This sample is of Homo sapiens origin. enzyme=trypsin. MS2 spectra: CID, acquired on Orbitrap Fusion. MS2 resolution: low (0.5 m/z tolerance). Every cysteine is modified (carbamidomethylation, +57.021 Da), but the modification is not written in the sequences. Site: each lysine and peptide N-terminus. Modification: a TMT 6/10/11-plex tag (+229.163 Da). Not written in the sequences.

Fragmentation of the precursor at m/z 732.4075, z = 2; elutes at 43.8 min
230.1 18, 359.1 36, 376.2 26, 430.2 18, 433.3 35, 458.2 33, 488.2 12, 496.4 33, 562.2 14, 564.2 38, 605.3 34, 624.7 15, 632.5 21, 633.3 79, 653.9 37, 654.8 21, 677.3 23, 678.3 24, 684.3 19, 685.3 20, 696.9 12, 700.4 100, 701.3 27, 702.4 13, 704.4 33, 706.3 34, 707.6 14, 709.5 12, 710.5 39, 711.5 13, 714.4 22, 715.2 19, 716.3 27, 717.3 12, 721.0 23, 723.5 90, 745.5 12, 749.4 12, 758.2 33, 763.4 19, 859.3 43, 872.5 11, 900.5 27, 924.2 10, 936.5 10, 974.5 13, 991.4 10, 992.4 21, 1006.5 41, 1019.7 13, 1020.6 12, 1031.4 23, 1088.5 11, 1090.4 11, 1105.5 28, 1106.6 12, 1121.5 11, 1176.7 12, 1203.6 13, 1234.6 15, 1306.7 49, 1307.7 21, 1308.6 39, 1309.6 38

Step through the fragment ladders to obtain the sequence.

Taking the precursor at m/z 732.4075 with its charge of 2+, we get a neutral mass of 1462.800 Da.

y series, C-terminal residue first, counted from water plus a proton (19.018):
y1 376.2: +357.2 = K(+229.16)
y2 433.3: +57.1 = G
y3 564.2: +130.9 = M
y4 701.3: +137.1 = H
y5 758.2: +56.9 = G
y6 859.3: +101.1 = T
y7 1006.5: +147.2 = F
y8 1105.5: +99.0 = V
From the final y ion to the whole peptide (MH+): 358.3 = E with the terminal +229.16

b-ion series, N-terminus onward, starting at 1.007 (a proton):
b1 359.1: +358.1 = E with the terminal +229.16
b2 458.2: +99.1 = V
b3 605.3: +147.1 = F
b4 706.3: +101.0 = T
b5 763.4: +57.1 = G
b6 900.5: +137.1 = H
b7 1031.4: +130.9 = M
b8 1088.5: +57.1 = G
(MH+ - H2O) less the final b ion: 357.3 = K(+229.16)

Spectrum assigned to EVFTGHMGK (calc. 1462.801 Da).

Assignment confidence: 0.99
Labelled peaks:
376.2  y1 +K
433.3  y2 +G
564.2  y3 +M
701.3  y4 +H
758.2  y5 +G
859.3  y6 +T
1006.5  y7 +F
1105.5  y8 +V
359.1  b1 +E
458.2  b2 +V
605.3  b3 +F
706.3  b4 +T
763.4  b5 +G
900.5  b6 +H
1031.4  b7 +M
1088.5  b8 +G
430.2  a2
678.3  a4
723.5  precursor-18(2+)
702.4  y4 M+1
1106.6  y8 M+1